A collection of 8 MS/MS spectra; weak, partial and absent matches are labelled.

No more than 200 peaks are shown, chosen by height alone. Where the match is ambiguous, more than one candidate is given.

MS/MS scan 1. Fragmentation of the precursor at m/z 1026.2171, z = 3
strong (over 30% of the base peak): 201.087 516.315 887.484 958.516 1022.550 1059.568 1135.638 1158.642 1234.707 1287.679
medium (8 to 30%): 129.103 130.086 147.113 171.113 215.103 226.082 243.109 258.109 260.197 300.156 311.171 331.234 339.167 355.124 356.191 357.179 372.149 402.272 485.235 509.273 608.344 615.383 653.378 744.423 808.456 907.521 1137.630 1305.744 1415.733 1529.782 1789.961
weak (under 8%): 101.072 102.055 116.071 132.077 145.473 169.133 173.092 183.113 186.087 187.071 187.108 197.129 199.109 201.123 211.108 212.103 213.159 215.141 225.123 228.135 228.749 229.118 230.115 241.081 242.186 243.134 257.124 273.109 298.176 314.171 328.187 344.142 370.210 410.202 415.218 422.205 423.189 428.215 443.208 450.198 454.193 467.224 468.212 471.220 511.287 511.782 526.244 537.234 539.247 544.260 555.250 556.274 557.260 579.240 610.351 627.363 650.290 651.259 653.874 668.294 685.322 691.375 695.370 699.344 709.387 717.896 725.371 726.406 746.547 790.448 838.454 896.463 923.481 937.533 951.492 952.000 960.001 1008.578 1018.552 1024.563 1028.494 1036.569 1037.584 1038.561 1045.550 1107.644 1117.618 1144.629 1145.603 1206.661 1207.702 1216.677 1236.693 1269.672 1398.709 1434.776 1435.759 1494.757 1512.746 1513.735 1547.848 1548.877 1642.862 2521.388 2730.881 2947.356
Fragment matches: no ion series assigned
Proposed sequence: unassigned

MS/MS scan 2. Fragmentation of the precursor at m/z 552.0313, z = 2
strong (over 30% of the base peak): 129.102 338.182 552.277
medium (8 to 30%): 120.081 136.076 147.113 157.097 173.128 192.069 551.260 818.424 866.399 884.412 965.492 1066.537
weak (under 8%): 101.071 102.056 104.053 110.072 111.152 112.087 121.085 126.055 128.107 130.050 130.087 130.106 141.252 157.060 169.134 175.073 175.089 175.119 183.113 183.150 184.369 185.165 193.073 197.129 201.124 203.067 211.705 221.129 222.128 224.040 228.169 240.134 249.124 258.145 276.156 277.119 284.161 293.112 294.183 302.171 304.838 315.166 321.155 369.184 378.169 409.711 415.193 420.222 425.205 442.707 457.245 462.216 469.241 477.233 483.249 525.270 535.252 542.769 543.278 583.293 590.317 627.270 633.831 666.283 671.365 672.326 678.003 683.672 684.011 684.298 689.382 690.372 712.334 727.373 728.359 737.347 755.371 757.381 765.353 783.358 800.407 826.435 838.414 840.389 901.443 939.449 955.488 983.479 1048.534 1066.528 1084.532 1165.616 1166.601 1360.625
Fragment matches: no ion series assigned
Proposed sequence: none found

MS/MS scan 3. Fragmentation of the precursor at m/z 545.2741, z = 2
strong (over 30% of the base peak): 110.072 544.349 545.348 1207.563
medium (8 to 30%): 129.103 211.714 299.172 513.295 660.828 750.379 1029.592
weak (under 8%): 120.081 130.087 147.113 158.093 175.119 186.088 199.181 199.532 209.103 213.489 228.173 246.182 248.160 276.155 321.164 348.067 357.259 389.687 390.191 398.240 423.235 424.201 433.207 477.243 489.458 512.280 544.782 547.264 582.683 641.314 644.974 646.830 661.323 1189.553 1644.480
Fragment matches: no ion series assigned
Proposed sequence: not identified

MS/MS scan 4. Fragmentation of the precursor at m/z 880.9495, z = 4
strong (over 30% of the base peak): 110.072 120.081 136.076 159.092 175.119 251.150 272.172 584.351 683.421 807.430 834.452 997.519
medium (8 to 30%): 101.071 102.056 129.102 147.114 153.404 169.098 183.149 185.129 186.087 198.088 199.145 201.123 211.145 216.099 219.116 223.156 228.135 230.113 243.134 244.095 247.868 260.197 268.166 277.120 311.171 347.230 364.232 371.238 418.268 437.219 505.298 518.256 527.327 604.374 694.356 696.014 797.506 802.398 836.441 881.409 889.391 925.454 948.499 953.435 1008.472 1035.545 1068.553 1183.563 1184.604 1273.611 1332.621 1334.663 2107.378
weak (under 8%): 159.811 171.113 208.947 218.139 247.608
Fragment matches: no ion series assigned
Proposed sequence: none found

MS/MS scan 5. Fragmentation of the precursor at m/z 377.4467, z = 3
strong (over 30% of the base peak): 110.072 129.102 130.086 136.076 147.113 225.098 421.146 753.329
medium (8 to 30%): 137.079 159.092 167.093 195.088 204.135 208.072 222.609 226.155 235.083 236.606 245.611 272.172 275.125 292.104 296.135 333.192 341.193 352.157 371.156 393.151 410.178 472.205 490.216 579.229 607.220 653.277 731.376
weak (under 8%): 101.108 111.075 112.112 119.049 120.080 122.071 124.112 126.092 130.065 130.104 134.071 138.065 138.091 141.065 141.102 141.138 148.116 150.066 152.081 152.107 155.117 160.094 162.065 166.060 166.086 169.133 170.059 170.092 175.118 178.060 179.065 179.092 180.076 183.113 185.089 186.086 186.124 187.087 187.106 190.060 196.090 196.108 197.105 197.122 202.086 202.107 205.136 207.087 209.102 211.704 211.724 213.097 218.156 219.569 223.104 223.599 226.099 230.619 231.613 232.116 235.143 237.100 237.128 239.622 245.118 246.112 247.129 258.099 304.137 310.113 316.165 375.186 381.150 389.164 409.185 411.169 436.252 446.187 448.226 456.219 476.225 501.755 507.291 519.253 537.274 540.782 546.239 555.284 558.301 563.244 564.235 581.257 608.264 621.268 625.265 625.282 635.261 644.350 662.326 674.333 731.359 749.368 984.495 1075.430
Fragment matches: no ion series assigned
Proposed sequence: no reliable match

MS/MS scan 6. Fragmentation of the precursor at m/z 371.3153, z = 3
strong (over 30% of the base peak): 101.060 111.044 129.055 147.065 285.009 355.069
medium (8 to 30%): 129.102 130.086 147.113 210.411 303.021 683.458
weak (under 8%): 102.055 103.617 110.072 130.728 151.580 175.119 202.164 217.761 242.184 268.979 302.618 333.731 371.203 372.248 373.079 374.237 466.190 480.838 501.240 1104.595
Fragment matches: no ion series assigned
Proposed sequence: no reliable match

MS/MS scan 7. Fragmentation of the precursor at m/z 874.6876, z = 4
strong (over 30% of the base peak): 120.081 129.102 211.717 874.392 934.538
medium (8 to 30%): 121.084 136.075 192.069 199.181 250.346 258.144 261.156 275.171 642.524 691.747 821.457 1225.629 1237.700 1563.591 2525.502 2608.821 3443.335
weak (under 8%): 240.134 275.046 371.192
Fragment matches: 275.171 y2, 821.457 b7, 934.538 b8, 1237.700 b11, 129.102 y1-H2O, 258.144 y2-NH3, 199.181 a2, 120.081 imm. F, 121.084 imm. F iso1
Proposed sequence: ILTEHLNIFVGLTDEAQHAEIM[+15.9949]VEKEEDQK
Confidence: low
Not ruled out: -

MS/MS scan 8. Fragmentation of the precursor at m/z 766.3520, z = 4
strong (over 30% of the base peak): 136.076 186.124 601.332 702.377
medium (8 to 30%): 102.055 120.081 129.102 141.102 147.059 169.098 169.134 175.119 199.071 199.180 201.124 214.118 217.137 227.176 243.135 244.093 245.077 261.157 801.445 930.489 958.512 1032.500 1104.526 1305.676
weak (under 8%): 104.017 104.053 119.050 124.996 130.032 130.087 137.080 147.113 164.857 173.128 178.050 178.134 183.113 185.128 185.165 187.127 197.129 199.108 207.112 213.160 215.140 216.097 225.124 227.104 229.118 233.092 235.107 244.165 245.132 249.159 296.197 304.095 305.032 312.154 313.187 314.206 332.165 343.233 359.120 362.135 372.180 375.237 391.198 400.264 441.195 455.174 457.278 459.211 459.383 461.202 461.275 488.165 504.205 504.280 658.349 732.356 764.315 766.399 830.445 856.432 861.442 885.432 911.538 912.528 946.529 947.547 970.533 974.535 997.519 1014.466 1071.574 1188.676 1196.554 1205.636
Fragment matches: 175.119 y1, 375.237 y3, 504.280 y4, 601.332 y5, 702.377 y6, 801.445 y7, 930.489 y8, 1104.526 y9, 245.132 b2, 332.165 b3, 1032.500 b9, 885.432 b8-H2O, 1014.466 b9-H2O, 217.137 a2, 173.128 internal SL-CO, 183.113 internal SL-H2O, 199.108 internal TP, 201.124 internal SL, 215.140 internal LE-CO, 216.097 internal NE-CO, 225.124 internal LE-H2O, 227.104 internal PE, 229.118 internal EV, 243.135 internal LE, 244.093 internal NE, 245.077 internal ED, 304.095 internal C[+71.0371]E, 359.120 internal NED, 372.180 internal LEE, 391.198 internal YLN, 459.211 internal SLEE, 488.165 internal NEDE, 102.055 imm. E, 104.053 imm. M, 136.076 imm. Y, 137.080 imm. Y iso1
Proposed sequence: IMSLEESLEYLNEDEYC[+71.0371]EVTPESIR
Confidence: high
Not ruled out: -
From protein: Large ribosomal subunit assembly factor BipA (bipA, O07631)

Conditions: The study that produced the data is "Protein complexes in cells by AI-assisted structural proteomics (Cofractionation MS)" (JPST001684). Species of origin: Bacillus subtilis subsp. subtilis str. 168. The enzyme used for digestion was trypsin. Acquired on Q Exactive.